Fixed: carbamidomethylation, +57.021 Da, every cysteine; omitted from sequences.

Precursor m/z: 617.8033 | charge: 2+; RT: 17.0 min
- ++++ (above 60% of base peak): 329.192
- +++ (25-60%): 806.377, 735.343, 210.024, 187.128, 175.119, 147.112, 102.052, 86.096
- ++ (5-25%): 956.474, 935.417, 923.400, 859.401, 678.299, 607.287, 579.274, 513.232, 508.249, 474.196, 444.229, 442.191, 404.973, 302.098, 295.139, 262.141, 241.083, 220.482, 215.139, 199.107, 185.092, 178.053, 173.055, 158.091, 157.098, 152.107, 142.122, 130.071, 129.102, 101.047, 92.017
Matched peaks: y1 +K at 147.112; y2 +D at 262.141; y4 +M[+15.9949]V at 508.249; y5 +A at 579.274; y8 +SQE at 923.400; b2 +LT at 215.139; y1-H2O at 129.102; y9-CH4SO at 956.474; L/I immonium at 86.096
First choice: LTPSQEAM[+15.9949]VDK (confidence 0.99)
Mods: oxidation on M8
Molecular formula: C51H87N13O20S
Calculated monoisotopic mass: 1233.5911 Da
Precursor error: +0.8 ppm
Matched intensity: 20%
Bonds covered: 6 of 10
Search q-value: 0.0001
Protein: Ryanodine receptor 2 (Ryr2, E9Q401)
Probable co-eluting peptide: DGEEAGAYDGPR, charge 2, m/z 618.76; its peaks: b2 at 173.055; y1 at 175.119; b3 at 302.098; y3 at 329.192; y5 at 607.287; y7 at 735.343; y8 at 806.377; y9 at 935.417

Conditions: This one is from Mus musculus. Conditions of this sample: strain: C57BL/6J; material: brain extracellular vesicles. Protease: trypsin. Tandem mass spectra were obtained on Q Exactive HF.